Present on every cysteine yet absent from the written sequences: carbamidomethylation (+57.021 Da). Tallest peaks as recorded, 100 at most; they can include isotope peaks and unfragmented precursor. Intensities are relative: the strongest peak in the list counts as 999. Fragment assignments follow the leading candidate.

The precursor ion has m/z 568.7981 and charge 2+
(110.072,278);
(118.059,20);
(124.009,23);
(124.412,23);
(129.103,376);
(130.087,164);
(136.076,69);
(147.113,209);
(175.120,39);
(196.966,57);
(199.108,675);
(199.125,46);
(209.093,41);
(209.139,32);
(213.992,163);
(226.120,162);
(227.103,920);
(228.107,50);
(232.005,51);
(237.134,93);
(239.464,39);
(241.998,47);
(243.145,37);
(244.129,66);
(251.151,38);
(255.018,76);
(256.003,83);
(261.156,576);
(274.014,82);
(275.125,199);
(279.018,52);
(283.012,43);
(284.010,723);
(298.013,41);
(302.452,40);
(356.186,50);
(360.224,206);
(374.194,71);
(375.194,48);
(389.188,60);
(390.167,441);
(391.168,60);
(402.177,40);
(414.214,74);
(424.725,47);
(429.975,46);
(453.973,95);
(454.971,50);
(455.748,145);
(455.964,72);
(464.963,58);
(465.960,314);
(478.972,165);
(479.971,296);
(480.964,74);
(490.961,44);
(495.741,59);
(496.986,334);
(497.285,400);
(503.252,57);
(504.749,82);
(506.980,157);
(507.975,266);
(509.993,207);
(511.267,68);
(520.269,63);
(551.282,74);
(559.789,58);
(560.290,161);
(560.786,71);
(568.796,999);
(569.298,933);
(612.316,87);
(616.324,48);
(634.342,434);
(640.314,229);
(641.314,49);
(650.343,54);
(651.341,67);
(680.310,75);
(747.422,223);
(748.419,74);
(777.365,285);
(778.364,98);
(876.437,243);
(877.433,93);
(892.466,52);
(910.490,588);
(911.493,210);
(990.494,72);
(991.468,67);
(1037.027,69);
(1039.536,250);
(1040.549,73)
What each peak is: y1 +K (147.113) | y2 +N (261.156) | y3 +V (360.224) | y4 +H (497.285) | y5 +H (634.342) | y6 +L (747.422) | y7 +Y (910.490) | y7++ (455.748) | y8 +E (1039.536) | y8++ (520.269) | b2 +PE (227.103) | b3 +Y (390.167) | b4 +L (503.252) | b5 +H (640.314) | b6 +H (777.365) | b6++ (389.188) | b7 +V (876.437) | b8 +N (990.494) | b8++ (495.741) | y1-H2O (129.103) | y1-NH3 (130.087) | y2-H2O (243.145) | y2-NH3 (244.129) | y8-H2O++ (511.267) | b2-H2O (209.093) | a2 (199.108) | a5 (612.316) | prec-H2O++ (559.789) | prec-NH3++ (560.290) | prec++ (568.796) | int(HV-CO) (209.139) | int(HV) (237.134) | int(LH) (251.151) | int(HH) (275.125) | int(HHV) (374.194) | int(YLH) (414.214) | Imm-H (110.072) | Imm-Y (136.076) | b2 M+1 (228.107) | b3 M+1 (391.168) | prec-NH3++ M+1 (560.786) | prec++ M+1 (569.298) | b5 M+1 (641.314) | y6 M+1 (748.419) | b6 M+1 (778.364) | b7 M+1 (877.433) | y7 M+1 (911.493)
Putative peptide: PEYLHHVNK
Est. probability: 0.99
Other contenders: none in contention
Elemental formula: C52H77N15O14; Calculated monoisotopic mass: 1135.5774 Da; Precursor error: +3.7 ppm; Cleavages seen: 8 of 8; Protein: Cullin-4B (CUL4B, Q13620); Position in protein: 411-419; Neutral mass: 1135.582 Da; Residues whose order the peaks leave open: none

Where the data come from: The sample analysed here came from Homo sapiens. How were the ions fragmented? By HCD.